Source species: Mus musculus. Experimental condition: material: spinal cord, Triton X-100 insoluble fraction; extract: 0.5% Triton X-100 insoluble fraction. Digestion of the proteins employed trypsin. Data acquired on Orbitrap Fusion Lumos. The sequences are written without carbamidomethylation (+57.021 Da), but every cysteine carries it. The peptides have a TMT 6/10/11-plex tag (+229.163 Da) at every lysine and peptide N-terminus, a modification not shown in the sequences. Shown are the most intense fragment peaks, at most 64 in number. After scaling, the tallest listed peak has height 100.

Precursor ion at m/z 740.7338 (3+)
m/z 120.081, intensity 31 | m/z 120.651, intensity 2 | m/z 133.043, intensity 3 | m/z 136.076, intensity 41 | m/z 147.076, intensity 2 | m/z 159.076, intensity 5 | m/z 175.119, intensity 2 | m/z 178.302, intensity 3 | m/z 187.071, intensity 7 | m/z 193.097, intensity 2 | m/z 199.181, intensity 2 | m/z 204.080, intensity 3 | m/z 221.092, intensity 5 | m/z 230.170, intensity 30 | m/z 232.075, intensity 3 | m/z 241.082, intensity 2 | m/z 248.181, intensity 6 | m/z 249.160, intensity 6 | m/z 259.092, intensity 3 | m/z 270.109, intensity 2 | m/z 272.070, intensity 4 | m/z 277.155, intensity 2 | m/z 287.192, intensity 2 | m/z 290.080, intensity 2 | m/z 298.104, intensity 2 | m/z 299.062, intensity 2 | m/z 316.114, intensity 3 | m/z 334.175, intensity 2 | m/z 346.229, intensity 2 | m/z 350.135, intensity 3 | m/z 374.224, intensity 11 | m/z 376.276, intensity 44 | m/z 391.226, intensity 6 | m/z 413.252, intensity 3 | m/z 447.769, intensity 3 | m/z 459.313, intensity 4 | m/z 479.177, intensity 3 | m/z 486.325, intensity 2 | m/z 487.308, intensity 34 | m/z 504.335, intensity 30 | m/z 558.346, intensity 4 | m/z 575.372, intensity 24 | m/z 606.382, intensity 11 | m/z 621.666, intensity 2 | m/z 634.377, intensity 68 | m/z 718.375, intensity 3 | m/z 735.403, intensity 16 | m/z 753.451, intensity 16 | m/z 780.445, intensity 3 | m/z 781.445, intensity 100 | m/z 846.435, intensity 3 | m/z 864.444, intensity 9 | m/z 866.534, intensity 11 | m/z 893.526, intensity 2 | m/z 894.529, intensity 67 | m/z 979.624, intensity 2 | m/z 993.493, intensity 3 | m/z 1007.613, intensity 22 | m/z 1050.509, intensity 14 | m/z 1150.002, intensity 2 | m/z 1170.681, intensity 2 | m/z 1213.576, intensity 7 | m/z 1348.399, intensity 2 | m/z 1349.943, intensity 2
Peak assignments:
376.276,y1 +K
504.335,y2 +Q
575.372,y3 +A
735.403,y4 +C
864.444,y5 +E
993.493,y6 +E
1050.509,y7 +G
1213.576,y8 +Y
287.192,b1 +G
374.224,b2 +S
487.308,b3 +L
634.377,b4 +F
781.445,b5 +F
894.529,b6 +L
1007.613,b7 +L
1170.681,b8 +Y
486.325,y2-H2O
558.346,y3-NH3
718.375,y4-NH3
846.435,y5-H2O
346.229,a2
459.313,a3
606.382,a4
753.451,a5
866.534,a6
979.624,a7
159.076,GE-CO internal
187.071,GE internal
193.097,YG-CO internal
204.080,CA-CO internal
221.092,YG internal
232.075,CA internal
241.082,EE-H2O internal
249.160,LY-CO internal
259.092,EE internal
272.070,EC-H2O internal
277.155,LY internal
290.080,EC internal
298.104,GEE-H2O internal
316.114,GEE internal
334.175,LYG internal
350.135,YGE internal
479.177,YGEE internal
120.081,Imm-F
133.043,Imm-C(cam)
136.076,Imm-Y
230.170,intact tag
Best candidate: GSLFFLLYGEECAQK, probability 0.99
Chemical formula: C97[13C]8H160N20[15N]2O28S; Intensity explained: 94%; Bonds covered: 14 of 14; Protein: Armadillo repeat-containing protein 10 (Armc10, Q9D0L7); Taxon: Mus musculus; Order not shown by the fragments: none